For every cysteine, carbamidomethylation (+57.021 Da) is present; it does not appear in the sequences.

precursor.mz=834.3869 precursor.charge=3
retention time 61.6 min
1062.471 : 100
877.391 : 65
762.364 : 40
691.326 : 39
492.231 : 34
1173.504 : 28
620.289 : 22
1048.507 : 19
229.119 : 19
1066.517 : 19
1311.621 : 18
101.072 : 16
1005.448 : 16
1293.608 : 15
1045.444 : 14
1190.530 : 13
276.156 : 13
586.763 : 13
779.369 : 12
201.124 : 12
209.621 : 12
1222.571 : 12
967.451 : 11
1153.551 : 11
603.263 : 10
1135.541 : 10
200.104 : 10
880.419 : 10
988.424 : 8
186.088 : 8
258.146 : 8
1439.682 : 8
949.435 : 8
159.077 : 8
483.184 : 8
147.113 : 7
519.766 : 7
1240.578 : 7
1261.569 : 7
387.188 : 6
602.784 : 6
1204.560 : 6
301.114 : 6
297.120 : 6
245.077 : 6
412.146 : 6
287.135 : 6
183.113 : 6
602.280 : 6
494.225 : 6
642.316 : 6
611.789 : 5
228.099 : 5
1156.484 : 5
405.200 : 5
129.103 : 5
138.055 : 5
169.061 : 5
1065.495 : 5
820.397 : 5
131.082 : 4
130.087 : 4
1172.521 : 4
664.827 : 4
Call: LDQGN(deam)LHTSVSSAQGQDAAQSEEK (0.60); else LDQ(deam)GNLHTSVSSAQGQDAAQSEEK (0.40)
Protein's organism: Homo sapiens
Neutral mass: 2500.139 Da
Peak labels for the leading candidate:
101.07 → Imm-Q
129.10 → y1-H2O
130.09 → y1-NH3
131.08 → internal-SA-CO
147.11 → y1
159.08 → internal-SA
186.09 → internal-QG
200.10 → internal-AQ
201.12 → a2
229.12 → b2
258.15 → y2-H2O
276.16 → y2
287.14 → internal-SAQ
301.11 → internal-DQG
387.19 → y3-H2O
405.20 → y3
492.23 → y4
494.23 → y9-H2O++
586.76 → y11-H2O++
602.28 → y5-H2O
603.26 → y5-NH3
611.79 → b12-H2O++
620.29 → y5
642.32 → b6
691.33 → y6
762.36 → y7
779.37 → b7
877.39 → y8
880.42 → b8
949.44 → b9-H2O
967.45 → b9
988.42 → y9-NH3
1005.45 → y9
1045.44 → y10-NH3
1048.51 → b10-H2O
1062.47 → y10
1066.52 → b10
1135.54 → b11-H2O
1153.55 → b11
1172.52 → y11-H2O
1173.50 → y11-NH3
1190.53 → y11
1222.57 → b12-H2O
1240.58 → b12
1261.57 → y12
1293.61 → b13-H2O
1311.62 → b13
1439.68 → b14

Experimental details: Species sampled: Homo sapiens. Sample details: material: stimulated saliva; extract: LysC and trypsin digest; method: nano-LC C18 reversed phase, Q Exactive HF, top12 DDA HCD. Proteins were proteolysed with trypsin. The experiment used HCD for fragmentation.